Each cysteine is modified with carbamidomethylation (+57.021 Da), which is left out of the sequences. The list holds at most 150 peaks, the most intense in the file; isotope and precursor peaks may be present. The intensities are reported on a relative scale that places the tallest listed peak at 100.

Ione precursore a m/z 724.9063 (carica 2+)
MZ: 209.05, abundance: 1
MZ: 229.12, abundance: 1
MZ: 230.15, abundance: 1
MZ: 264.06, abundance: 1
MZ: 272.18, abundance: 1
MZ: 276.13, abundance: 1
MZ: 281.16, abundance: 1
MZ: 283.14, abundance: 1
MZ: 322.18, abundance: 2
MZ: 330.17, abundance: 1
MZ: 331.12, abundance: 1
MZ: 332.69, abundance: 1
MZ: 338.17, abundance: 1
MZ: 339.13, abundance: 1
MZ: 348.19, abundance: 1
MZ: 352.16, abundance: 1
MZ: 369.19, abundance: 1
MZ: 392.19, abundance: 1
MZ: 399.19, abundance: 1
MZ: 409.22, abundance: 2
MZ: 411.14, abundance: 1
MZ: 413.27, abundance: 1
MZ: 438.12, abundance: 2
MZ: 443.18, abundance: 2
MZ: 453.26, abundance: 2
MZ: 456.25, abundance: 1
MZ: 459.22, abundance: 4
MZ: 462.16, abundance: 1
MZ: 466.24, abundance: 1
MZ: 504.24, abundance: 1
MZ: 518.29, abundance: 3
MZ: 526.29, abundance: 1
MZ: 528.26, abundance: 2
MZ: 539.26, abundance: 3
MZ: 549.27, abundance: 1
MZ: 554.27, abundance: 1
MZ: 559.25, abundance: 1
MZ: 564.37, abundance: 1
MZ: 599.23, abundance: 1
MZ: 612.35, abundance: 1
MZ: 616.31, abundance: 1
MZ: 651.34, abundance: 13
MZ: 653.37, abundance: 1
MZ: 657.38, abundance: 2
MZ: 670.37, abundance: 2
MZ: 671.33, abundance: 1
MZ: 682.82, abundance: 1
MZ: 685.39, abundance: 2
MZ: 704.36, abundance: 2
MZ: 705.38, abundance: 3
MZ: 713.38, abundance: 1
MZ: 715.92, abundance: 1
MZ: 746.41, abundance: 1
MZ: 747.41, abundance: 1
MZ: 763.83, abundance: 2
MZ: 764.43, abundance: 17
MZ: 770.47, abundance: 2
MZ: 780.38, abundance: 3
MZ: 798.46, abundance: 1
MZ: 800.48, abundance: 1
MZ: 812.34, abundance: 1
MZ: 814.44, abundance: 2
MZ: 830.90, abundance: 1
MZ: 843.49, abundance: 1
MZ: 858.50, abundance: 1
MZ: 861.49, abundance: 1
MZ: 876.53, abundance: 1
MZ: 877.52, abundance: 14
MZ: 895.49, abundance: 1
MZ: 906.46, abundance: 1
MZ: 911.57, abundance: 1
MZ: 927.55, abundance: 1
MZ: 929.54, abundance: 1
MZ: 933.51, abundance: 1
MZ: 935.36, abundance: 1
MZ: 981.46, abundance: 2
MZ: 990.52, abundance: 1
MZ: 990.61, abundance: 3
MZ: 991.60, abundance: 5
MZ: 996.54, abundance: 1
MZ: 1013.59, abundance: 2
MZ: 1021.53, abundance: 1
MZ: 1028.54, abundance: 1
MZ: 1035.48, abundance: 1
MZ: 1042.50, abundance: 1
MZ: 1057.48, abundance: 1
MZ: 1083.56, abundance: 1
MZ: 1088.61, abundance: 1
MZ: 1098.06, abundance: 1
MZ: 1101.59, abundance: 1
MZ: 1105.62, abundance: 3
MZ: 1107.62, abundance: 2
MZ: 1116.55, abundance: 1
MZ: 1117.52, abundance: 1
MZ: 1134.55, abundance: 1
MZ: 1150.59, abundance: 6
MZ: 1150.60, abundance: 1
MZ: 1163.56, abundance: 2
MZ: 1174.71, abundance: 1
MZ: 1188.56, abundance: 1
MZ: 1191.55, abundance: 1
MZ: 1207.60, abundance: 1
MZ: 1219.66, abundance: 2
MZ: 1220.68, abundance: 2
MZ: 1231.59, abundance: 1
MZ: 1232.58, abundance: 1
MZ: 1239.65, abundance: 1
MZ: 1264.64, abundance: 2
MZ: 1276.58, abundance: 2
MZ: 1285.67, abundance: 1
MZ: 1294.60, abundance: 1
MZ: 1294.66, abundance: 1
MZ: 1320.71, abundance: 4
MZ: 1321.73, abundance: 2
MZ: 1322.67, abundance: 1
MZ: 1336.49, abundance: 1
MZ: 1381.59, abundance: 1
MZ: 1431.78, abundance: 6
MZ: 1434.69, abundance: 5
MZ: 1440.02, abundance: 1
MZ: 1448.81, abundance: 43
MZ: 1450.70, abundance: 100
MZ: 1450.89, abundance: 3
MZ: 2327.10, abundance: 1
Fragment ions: 322.18: y2 +FR; 409.22: y3 +S; 651.34: y5 +LE; 764.43: y6 +L; 877.52: y7 +L; 990.61: y8 +L; 1105.62: y9 +D; 1219.66: y10 +N; 1320.71: y11 +T; 230.15: b2 +KT; 459.22: b4 +ND; 685.39: b6 +LL; 798.46: b7 +L; 392.19: y3-NH3; 746.41: y6-H2O; 747.41: y6-NH3; 770.47: a7; 1448.81: precursor; 331.12: internal-TND
Putative IDs:
  KTNDLLLLESFR	99%
Chemical formula: C65H109N17O20
Calculated mass: 1447.8035 Da
Precursor error: -3.7 ppm
Share of listed intensity explained: 34%
Cleavages seen: 9 of 11
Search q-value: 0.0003

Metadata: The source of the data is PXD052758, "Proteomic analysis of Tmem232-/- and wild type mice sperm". The sample comes from Mus musculus. Protease: trypsin. Note that the instrument was timsTOF Pro. Fragments with a clear isotope pattern were recalculated as singly charged ions.